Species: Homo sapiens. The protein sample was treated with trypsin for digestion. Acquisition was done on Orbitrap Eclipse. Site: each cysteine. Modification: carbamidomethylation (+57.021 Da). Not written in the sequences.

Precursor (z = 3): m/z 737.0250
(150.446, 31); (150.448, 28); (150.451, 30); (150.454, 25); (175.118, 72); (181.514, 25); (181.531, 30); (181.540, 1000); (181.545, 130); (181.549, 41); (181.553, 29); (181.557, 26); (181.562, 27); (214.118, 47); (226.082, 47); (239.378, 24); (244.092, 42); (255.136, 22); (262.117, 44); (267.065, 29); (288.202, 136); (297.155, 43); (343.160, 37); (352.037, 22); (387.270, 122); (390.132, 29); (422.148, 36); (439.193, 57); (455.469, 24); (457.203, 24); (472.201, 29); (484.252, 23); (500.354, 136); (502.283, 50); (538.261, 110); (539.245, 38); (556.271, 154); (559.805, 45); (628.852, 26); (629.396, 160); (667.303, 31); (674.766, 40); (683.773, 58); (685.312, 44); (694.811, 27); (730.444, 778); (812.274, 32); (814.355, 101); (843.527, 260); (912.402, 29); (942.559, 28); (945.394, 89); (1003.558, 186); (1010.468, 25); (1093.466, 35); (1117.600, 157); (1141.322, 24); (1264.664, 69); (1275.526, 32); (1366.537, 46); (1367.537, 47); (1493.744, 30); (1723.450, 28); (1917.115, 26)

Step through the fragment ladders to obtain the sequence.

The precursor ion at m/z 737.0250 carries charge 3+, so its neutral mass is 2208.053 Da.

y ions: C-terminus first, starting mass water plus a proton (19.018):
y1 175.118: +156.100 = R
y2 288.202: +113.084 = L/I
y3 387.270: +99.068 = V
y4 500.354: +113.084 = L/I
y5 629.396: +129.042 = E
y6 730.444: +101.048 = T
y7 843.527: +113.083 = L/I
y8 1003.558: +160.031 = C(+57.02)
y9 1117.600: +114.042 = N
y10 1264.664: +147.064 = F
Step from the last y ion to MH+: 944.40 = residues not identified by this step

The b-ion series, read from the N-terminus, with a start of 1.007 (one proton):
b2 244.092: +243.085 = a gap (could be D + Q, or E + N, or G + W, in either order)
b3 343.160: +99.068 = V
b4 457.203: +114.043 = N
b5 556.271: +99.068 = V
b6 685.312: +129.041 = E
b7 814.355: +129.043 = E
b8 945.394: +131.039 = M
b ion 1366.537: +421.143 = residues not identified by this step

So far the sequence reads [gap 243.085]VNVEEMFNCLTELVLR, with masses in place of the unread parts. Each L may be isoleucine.

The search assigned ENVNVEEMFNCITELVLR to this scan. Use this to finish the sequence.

EN accounts for the 243.085 gap (calc. 243.086).
Whole peptide: calculated 2208.055 Da, measured 2208.053.

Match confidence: almost certain
Peak identities: 175.118 -> y1, 214.118 -> internal NV, 226.082 -> b2-H2O, 244.092 -> b2, 262.117 -> internal FN, 288.202 -> y2, 343.160 -> b3, 387.270 -> y3, 390.132 -> internal EEM, 422.148 -> internal FNC, 439.193 -> b4-H2O, 457.203 -> b4, 472.201 -> internal NVEE, 500.354 -> y4, 502.283 -> y8^2+, 538.261 -> b5-H2O, 539.245 -> b5-NH3, 556.271 -> b5, 629.396 -> y5, 667.303 -> b6-H2O, 685.312 -> b6, 730.444 -> y6, 814.355 -> b7, 843.527 -> y7, 945.394 -> b8, 1003.558 -> y8, 1117.600 -> y9, 1264.664 -> y10, 1366.537 -> b11, 1367.537 -> b11 isotope